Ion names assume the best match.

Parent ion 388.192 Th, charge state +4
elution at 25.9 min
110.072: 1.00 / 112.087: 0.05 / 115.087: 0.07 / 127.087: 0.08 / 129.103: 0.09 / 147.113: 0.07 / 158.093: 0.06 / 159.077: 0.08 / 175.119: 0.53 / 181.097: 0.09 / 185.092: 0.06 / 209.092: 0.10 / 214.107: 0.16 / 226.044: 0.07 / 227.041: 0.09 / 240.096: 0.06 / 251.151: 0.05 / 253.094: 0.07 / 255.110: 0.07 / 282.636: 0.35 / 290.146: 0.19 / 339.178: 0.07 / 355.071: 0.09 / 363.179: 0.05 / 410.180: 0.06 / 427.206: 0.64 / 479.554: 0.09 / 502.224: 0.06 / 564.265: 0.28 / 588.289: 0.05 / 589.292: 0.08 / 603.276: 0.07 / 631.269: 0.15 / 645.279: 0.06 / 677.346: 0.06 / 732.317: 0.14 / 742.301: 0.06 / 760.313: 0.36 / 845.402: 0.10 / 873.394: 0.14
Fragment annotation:
175.119	y1
290.146	y2
427.206	y3
214.107	y3++
564.265	y4
282.636	y4++
677.346	y5
339.178	y5++
479.554	y11+++
873.394	b7
158.093	y1-NH3
410.180	y3-NH3
845.402	a7
251.151	LH internal
253.094	HD internal
502.224	DRET internal
110.072	imm(H)
112.087	imm(R-NH3)
Call: LDRETEELHHDR (confidence 0.99)
Modifications: none | Calculated monoisotopic mass: 1548.7281 Da | Intensity explained: 66% | From protein: Endothelial differentiation-related factor 1 (EDF1, O60869) | Protein positions: 61-72

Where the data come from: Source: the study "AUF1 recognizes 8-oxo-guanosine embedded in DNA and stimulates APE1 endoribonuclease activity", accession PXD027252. The sample is from Homo sapiens. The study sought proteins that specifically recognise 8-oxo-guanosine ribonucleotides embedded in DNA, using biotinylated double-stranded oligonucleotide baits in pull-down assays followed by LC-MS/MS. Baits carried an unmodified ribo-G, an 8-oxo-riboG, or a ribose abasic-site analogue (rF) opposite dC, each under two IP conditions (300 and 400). The proteins had been digested by trypsin. Instrument: Q Exactive; fragmentation: HCD.